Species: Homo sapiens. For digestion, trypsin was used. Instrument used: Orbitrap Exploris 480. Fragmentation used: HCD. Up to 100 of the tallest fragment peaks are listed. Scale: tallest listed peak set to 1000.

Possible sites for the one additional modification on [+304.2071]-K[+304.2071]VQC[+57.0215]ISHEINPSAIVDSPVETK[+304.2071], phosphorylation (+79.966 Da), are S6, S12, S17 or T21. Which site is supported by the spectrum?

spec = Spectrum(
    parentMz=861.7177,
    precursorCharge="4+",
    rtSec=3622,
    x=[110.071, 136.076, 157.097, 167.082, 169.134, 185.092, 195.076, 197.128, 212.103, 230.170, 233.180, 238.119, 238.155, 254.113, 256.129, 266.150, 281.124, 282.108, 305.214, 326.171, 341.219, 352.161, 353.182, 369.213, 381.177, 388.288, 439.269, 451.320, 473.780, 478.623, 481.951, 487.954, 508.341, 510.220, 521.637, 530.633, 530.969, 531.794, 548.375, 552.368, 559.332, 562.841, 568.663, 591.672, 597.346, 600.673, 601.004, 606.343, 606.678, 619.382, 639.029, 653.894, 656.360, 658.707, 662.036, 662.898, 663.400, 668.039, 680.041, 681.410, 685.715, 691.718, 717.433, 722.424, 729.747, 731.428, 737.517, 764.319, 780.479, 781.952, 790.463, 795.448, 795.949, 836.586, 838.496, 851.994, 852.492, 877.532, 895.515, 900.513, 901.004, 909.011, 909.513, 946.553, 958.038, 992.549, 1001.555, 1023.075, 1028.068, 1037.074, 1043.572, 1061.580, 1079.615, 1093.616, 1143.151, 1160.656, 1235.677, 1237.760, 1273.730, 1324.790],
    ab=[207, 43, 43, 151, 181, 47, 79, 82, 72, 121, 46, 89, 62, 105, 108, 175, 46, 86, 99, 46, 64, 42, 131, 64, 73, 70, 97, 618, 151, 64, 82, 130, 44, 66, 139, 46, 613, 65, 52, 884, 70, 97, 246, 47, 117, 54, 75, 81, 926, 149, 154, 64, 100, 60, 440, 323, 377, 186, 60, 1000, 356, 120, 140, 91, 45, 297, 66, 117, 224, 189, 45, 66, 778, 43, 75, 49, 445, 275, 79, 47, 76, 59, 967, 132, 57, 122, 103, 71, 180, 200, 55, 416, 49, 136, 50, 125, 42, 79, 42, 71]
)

Checked against y2 at 552.368, y3 at 681.410 and y5 at 877.532: S17 fits, no fit for T21. The observation of b12^3 at 668.039, b13^2 at 1037.074 and b14^2 at 1093.616 is consistent with S17 and inconsistent with S12. b10^3 at 606.678, b8^2 at 795.949 and b10^2 at 909.513 can be matched with the modification on S17, but not with it on S6. So it is S17: [+304.2071]-K[+304.2071]VQC[+57.0215]ISHEINPSAIVDS[+79.9663]PVETK[+304.2071].

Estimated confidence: confident, 99%
Labelled peaks: 451.320 y1; 552.368 y2; 681.410 y3; 780.479 y4; 877.532 y5; 439.269 y5^2; 737.517 b1; 836.586 b2; 562.841 b4^2; 1237.760 b5; 619.382 b5^2; 1324.790 b6; 662.898 b6^2; 731.428 b7^2; 487.954 b7^3; 795.949 b8^2; 530.969 b8^3; 852.492 b9^2; 568.663 b9^3; 909.513 b10^2; 606.678 b10^3; 958.038 b11^2; 639.029 b11^3; 1001.555 b12^2; 668.039 b12^3; 1037.074 b13^2; 691.718 b13^3; 1093.616 b14^2; 1143.151 b15^2; 663.400 y3-18; 946.553 y6-98; 473.780 y6-98^2; 1061.580 y7-98; 1160.656 y8-98; 1273.730 y9-98; 653.894 b6-18^2; 722.424 b7-18^2; 900.513 b10-18^2; 901.004 b10-17^2; 992.549 b12-18^2; 1028.068 b13-18^2; 157.097 int PS-28; 167.082 int PS-18; 169.134 int PV-28; 185.092 int PS; 197.128 int PV; 212.103 int NP; 238.119 int PSA-18; 256.129 int PSA; 326.171 int PVE; 369.213 int PSAI; 110.071 immonium H; 305.214 whole tag